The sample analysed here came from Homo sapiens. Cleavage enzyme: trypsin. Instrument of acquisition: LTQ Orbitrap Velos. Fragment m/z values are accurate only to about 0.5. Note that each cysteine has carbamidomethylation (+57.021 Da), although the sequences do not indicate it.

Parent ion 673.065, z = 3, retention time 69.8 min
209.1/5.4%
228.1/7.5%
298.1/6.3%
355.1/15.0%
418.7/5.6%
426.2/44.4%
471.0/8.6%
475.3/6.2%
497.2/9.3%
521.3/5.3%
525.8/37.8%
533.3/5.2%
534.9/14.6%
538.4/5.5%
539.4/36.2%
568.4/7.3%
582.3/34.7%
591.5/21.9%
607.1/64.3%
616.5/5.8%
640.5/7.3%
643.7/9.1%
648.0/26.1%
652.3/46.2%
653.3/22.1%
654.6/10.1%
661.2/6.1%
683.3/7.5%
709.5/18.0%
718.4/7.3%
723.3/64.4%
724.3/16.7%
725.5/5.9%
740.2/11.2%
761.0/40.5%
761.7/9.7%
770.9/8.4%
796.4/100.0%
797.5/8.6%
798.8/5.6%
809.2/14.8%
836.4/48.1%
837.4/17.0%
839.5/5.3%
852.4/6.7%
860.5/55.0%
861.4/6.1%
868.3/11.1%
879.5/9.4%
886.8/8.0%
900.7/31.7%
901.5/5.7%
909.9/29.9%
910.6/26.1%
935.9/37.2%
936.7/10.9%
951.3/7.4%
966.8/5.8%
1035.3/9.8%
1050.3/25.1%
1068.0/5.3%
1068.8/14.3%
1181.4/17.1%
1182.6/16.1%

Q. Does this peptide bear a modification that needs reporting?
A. Modifications to report: none.

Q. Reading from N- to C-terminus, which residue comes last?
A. Residue: lysine (K).

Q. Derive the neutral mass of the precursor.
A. 2016.173 Da = 3 × (m/z − 1.00728).

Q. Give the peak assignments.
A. y(3) +HAK (355.1), y(5) +LA (539.4), y(6) +L (652.3), y(7) +A (723.3), y(8) +I (836.4), y(8)^2+ (418.7), y(10)^2+ +TL (525.8), y(12)^2+ +EE (654.6), y(14)^2+ +PD (761.0), y(16)^2+ +KA (860.5), y(17)^2+ +V (909.9), y(17)^3+ (607.1), b(3) +VVV (298.1), b(5) +KA (497.2), b(10)^2+ (534.9), b(11) +L (1181.4), b(11)^2+ (591.5), b(12)^2+ +I (648.0), b(13)^2+ +A (683.3), b(14)^2+ +L (740.2), b(17)^2+ +LAH (900.7), b(18)^2+ +A (935.9), b(11)-18^2+ (582.3), y(4) or b(4) (426.2), y(15)^2+ or b(15)^2+ (796.4), y(6) isotope (653.3), y(7) isotope (724.3), y(8) isotope (837.4), b(11) isotope (1182.6)

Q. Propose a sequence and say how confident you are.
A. VVVKAPDEETLIALLAHAK
Confidence: 0.99
Not ruled out: none found

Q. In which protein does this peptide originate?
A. Peptidyl-tRNA hydrolase 2, mitochondrial (PTRH2, Q9Y3E5), residues 116 to 134.

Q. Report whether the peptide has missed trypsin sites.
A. The enzyme failed to cut after K4, giving a count of 1.